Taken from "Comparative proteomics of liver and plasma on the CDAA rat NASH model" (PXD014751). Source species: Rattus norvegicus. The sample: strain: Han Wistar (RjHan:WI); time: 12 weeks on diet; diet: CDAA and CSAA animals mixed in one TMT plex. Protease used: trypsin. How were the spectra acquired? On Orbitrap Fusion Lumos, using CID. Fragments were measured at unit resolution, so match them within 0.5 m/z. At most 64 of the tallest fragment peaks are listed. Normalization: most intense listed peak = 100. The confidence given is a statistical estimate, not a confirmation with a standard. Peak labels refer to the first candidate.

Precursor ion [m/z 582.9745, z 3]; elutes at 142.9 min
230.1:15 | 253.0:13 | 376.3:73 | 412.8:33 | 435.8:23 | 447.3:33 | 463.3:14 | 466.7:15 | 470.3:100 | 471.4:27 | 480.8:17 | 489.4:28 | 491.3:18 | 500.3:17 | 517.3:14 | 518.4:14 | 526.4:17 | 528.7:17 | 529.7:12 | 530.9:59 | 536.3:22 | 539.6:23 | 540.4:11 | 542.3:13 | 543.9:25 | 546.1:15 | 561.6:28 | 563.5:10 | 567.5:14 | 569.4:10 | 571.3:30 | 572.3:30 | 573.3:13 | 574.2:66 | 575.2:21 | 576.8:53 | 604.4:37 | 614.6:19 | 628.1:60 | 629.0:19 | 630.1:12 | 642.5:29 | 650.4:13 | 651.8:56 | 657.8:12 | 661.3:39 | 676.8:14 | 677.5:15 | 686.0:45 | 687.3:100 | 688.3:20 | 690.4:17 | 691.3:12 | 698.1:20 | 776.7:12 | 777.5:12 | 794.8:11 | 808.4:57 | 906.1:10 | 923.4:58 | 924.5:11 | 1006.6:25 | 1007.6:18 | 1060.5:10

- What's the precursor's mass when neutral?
  Neutral mass = 3 × (m/z − 1.00728) = 1745.902 Da.

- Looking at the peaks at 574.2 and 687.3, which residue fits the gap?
  Gap 113.1: leucine or isoleucine (L/I), residue mass 113.1.

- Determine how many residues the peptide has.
  Its length is 13 residues.

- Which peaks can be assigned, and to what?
  y_4 at 491.3 | y_5 at 604.4 | y_6 at 661.3 | y_7 at 808.4 | y_8 at 923.4 | y_9 at 1060.5 | y_9++ at 530.9 | b_3 at 574.2 | b_4 at 687.3 | b_5++ at 412.8 | b_6++ at 470.3 | b_7++ at 543.9 | b_8++ at 572.3 | a_2 at 447.3 | b_3 iso1 at 575.2 | b_4 iso1 at 688.3 | y_8 iso1 at 924.5

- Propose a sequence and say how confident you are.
  [TMT6plex]-MNVLHDFGIQSTR (confidence 99%)

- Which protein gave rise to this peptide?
  Glucose-6-phosphatase catalytic subunit 1 (G6pc1, P43428), residues 5 to 17.

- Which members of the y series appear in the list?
  y4, y5, y6, y7, y8 and y9.